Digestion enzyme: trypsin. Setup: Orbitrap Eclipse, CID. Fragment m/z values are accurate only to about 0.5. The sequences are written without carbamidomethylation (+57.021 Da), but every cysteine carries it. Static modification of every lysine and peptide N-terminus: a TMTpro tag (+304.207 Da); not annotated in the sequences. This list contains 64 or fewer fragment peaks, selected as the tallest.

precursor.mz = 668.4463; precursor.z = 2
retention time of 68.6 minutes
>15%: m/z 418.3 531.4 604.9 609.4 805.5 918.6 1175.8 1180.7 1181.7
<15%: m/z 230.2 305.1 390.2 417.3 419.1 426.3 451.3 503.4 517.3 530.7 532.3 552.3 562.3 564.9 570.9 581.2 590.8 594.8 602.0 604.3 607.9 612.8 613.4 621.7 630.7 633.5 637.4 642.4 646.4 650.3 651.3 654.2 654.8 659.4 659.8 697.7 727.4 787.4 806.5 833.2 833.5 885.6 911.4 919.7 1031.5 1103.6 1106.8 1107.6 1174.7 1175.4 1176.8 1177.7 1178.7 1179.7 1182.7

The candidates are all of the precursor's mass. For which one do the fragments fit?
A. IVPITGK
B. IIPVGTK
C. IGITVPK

B, peptide IIPVGTK. Totals of matched b and y ions: 7 for A, 9 for B and 4 for C.

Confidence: high
Peak annotations:
ion	m/z
a_1	390.2
b_1	418.3
b_1 13C	419.1
y_1	451.3
a_2	503.4
b_2	531.4
b_2 13C	532.3
y_2	552.3
y_3	609.4
precursor-H2O²⁺	659.4
b_4	727.4
y_5-H2O	787.4
y_5	805.5
y_5 13C	806.5
b_6	885.6
y_6	918.6
y_6 13C	919.7